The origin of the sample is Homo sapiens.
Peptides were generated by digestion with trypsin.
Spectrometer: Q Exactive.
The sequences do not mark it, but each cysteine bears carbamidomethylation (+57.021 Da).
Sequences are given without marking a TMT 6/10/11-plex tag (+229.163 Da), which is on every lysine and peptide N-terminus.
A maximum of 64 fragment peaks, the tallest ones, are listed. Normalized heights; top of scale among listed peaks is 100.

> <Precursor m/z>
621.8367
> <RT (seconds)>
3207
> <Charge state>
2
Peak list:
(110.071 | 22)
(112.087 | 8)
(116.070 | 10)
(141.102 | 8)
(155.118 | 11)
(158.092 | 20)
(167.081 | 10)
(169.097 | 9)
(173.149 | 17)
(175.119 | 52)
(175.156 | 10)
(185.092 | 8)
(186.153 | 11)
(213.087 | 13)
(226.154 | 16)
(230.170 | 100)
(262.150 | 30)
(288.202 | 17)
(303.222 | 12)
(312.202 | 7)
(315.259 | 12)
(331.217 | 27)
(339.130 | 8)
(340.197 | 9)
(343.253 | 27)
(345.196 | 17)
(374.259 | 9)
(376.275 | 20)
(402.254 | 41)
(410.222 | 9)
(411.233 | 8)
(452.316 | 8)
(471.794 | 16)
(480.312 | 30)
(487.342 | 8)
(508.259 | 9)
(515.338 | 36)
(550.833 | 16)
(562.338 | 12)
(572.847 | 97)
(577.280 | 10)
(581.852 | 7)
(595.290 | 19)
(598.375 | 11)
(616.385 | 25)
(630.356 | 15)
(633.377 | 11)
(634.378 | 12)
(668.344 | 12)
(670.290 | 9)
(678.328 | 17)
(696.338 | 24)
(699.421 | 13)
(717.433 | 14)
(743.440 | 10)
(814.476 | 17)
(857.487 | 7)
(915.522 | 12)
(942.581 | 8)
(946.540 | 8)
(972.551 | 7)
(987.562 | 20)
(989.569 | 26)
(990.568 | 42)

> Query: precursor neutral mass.
With 1.00728 as the proton mass, (m/z − 1.00728) × 2 = 1241.659 Da.

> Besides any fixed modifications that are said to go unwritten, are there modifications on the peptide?
Yes, phosphorylation on S7.

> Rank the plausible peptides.
TAITTAS(+79.97)IR [highly likely] / TAITT(+79.97)ASIR [less likely]
Localization is not certain.

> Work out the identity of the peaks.
112.087: Imm-R-NH3, 158.092: y1-NH3, 175.119: y1, 230.170: whole tag, 288.202: y2, 303.222: a1, 331.217: b1, 374.259: a2, 402.254: b2, 487.342: a3, 515.338: b3, 572.847: precursor-H3PO4++, 598.375: b4-H2O, 616.385: b4, 630.356: y6-H3PO4, 699.421: b5-H2O, 717.433: b5, 743.440: y7-H3PO4, 814.476: y8-H3PO4, 857.487: b7-H3PO4

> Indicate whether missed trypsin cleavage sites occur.
The peptide contains none.

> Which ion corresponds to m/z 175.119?
The peak at m/z 175.119 comes from y1, that is, the last residue (R), charge 1+.